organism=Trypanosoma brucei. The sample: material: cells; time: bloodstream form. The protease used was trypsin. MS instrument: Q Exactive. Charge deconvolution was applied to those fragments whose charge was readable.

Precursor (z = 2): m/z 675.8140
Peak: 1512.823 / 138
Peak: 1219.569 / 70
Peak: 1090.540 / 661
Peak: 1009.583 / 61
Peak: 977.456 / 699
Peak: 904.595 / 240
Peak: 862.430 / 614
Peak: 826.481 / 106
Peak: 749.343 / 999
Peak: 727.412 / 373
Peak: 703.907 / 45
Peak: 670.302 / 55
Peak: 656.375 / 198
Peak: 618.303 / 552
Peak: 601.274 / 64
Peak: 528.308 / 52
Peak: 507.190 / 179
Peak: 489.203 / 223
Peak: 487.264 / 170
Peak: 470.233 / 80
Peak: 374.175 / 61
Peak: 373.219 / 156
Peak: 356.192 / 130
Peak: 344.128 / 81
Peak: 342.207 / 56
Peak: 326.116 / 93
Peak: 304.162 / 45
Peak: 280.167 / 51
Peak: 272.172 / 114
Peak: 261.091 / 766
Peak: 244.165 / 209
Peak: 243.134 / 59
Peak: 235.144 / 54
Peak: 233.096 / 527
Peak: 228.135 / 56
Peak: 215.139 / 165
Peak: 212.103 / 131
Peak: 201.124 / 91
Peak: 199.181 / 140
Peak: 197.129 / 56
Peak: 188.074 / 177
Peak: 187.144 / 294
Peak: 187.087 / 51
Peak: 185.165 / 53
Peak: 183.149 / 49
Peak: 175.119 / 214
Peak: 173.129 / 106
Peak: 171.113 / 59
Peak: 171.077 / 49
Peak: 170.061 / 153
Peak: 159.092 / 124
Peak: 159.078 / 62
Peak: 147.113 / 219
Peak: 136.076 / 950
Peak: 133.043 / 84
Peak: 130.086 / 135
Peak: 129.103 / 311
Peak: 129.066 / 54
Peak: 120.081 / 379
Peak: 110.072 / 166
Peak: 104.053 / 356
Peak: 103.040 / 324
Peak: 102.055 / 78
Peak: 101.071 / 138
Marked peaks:
749.343 y_6
261.091 b_2
977.456 y_8
1090.540 y_9
862.430 y_7
618.303 y_5
233.096 a_2
104.053 imm(M)
489.203 b_4
175.119 y_1
487.264 y_4
215.139 int EL-28
373.219 y_3
212.103 int NP
356.192 y_3-17
470.233 y_4-17
102.055 imm(E)
601.274 y_5-17
374.175 b_3
243.134 int EL
Putative peptide: MELDIMMNPTR 0.99
Modified residues: none
Precursor error: -0.5 ppm
Bond coverage: 8 of 10
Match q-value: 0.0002
Taxon: Trypanosoma brucei